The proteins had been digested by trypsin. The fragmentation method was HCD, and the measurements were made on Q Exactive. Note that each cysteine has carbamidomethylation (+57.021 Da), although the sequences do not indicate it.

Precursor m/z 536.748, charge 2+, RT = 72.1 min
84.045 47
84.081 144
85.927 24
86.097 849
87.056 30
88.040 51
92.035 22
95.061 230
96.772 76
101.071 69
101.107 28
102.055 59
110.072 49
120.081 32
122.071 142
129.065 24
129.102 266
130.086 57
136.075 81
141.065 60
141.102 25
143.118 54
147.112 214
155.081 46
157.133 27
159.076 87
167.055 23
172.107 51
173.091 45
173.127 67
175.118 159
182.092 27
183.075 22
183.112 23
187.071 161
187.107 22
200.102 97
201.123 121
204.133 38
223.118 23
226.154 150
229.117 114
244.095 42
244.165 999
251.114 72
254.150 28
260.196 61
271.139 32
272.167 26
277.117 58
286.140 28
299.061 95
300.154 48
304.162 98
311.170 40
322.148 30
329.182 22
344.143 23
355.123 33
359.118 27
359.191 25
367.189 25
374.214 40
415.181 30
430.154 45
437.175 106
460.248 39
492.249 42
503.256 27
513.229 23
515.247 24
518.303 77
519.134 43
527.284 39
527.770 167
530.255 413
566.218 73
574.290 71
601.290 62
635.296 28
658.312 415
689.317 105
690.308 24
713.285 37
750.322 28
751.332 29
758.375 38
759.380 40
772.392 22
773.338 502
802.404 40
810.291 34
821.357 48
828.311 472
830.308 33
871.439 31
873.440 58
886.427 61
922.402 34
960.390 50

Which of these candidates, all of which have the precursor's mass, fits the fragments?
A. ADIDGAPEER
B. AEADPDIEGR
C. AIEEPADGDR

A: ADIDGAPEER.

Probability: 99%
Matched peaks: 84.045 [imm. E-H2O], 86.097 [imm. L/I], 88.040 [imm. D], 102.055 [imm. E], 159.076 [a(2)+], 175.118 [y(1)+], 187.071 [b(2)+], 286.140 [internal IDG], 300.154 [b(3)+], 304.162 [y(2)+], 344.143 [internal DID], 415.181 [b(4)+], 513.229 [y(4)-NH3+], 530.255 [y(4)+], 601.290 [y(5)+], 658.312 [y(6)+], 773.338 [y(7)+], 886.427 [y(8)+]